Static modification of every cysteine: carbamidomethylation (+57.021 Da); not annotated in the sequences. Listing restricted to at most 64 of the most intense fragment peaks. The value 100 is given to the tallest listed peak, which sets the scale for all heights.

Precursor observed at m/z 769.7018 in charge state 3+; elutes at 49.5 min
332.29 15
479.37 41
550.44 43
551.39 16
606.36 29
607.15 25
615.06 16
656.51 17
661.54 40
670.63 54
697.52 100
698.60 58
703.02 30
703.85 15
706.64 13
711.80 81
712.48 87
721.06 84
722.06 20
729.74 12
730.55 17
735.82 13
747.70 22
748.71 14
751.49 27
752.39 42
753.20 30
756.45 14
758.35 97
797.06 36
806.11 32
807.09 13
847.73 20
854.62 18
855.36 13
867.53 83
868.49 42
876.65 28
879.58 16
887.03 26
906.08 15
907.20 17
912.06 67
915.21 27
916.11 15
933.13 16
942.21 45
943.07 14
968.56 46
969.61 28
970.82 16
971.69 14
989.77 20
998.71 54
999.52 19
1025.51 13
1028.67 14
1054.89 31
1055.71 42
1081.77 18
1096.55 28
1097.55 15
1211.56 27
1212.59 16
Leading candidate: TPILMCHGDADQTVAFAFGQK (prob. 99%)
PTMs: only the fixed ones; Chemical formula: C101H155N27O31S2; Error: +0.5 ppm; Share of listed intensity explained: 49%; Backbone bonds with an ion: 11 of 20; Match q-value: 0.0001; Neutral mass: 2306.084 Da
Assignments: 332.29 -> y3 | 479.37 -> y4 | 550.44 -> y5 | 551.39 -> y5 isotope | 606.36 -> y11++ or b11++ | 670.63 -> b12++ | 697.52 -> y6 | 698.60 -> y6 isotope | 721.06 -> b13++ | 751.49 -> y7-NH3 | 806.11 -> b15++ | 867.53 -> y8 | 868.49 -> y8 isotope | 876.65 -> y16++ | 879.58 -> b16++ | 906.08 -> b17-H2O++ | 915.21 -> b17++ | 942.21 -> y17++ | 968.56 -> y9 | 969.61 -> y9 isotope | 998.71 -> y18++ | 1025.51 -> b9 | 1054.89 -> y19++ | 1096.55 -> b10 or y10 | 1211.56 -> b11 or y11

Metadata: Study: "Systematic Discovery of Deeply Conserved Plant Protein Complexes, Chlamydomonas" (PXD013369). Sampled organism(s): Chlamydomonas reinhardtii. Sample details: run type: fraction series; material: whole cells; fraction: 50. Digestion was done with trypsin. Ion dissociation was performed by CID. MS2 resolution: low (0.5 m/z tolerance).